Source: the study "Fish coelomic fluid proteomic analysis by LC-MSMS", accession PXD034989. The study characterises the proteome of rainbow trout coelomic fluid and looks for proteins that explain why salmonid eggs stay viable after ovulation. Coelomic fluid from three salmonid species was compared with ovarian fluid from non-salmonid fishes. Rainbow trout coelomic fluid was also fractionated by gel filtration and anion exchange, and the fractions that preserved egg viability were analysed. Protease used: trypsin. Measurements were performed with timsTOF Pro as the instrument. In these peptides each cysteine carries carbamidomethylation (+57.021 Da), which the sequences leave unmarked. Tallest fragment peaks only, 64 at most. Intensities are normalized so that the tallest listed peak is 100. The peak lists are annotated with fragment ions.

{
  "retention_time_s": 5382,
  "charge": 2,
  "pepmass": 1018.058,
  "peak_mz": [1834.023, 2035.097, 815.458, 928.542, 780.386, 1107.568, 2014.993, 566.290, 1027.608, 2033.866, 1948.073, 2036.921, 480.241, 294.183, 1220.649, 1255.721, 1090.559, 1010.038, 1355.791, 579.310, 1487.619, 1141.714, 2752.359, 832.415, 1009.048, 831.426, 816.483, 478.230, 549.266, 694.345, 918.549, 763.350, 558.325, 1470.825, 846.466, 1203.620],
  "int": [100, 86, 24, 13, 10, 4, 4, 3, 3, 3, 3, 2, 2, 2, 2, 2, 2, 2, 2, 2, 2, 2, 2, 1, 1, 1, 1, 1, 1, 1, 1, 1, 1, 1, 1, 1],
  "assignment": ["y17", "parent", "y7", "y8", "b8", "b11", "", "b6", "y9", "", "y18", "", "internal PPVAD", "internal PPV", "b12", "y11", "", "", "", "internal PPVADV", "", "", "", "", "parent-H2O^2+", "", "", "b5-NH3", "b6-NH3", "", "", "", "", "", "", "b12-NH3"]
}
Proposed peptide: SNPPVADVDLVLPTLEISR
Match probability: 90%
Calculated mass: 2034.0997 Da; Matched intensity: 89%; Backbone bonds with an ion: 7 of 18; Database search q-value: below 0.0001; Observed mass: 2034.101 Da; Order not fixed by the main ion series: P3-A6, D7-V8, D9-L10, P13-R19